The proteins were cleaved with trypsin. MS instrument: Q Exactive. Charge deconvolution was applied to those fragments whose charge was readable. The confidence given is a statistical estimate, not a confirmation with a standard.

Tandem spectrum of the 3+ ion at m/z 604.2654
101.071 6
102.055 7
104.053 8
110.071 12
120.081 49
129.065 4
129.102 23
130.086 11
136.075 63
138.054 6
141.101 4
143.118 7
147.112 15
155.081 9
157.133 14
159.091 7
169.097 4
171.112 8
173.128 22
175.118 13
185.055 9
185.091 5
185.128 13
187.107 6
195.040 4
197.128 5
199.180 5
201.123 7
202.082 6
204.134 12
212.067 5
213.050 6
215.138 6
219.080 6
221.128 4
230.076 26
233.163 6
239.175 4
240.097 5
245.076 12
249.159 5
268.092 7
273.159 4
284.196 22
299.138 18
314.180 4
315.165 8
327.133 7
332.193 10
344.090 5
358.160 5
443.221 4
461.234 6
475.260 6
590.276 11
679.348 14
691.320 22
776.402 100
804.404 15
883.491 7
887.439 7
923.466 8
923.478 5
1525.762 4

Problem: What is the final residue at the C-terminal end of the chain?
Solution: Residue: lysine (K).

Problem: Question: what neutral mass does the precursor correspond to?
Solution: 1809.774 Da, which is the difference m/z − 1.00728 multiplied by 3.

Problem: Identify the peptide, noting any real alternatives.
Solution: DNMDELAAM(+15.99)LTEEQGK
Match probability: 85%
Competing matches: DNM(+15.99)DELAAMLTEEQGK, 10%
The fragments leave the site open.

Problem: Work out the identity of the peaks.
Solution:
* 101.071 = imm Q
* 102.055 = imm E
* 104.053 = imm M
* 129.102 = y1-H2O
* 130.086 = y1-NH3
* 147.112 = y1
* 187.107 = y2-NH3
* 202.082 = a2
* 204.134 = y2
* 212.067 = b2-H2O
* 213.050 = b2-NH3
* 230.076 = b2
* 314.180 = y3-H2O
* 315.165 = y3-NH3
* 332.193 = y3
* 344.090 = b3-NH3
* 358.160 = int. DEL
* 443.221 = y4-H2O
* 461.234 = y4
* 590.276 = y5
* 691.320 = y6
* 804.404 = y7
* 887.439 = y8-CH4SO

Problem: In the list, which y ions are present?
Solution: y1, y2, y3, y4, y5, y6 and y7.

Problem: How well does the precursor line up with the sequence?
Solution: The calculated m/z is 604.2660, so the error is -0.9 ppm.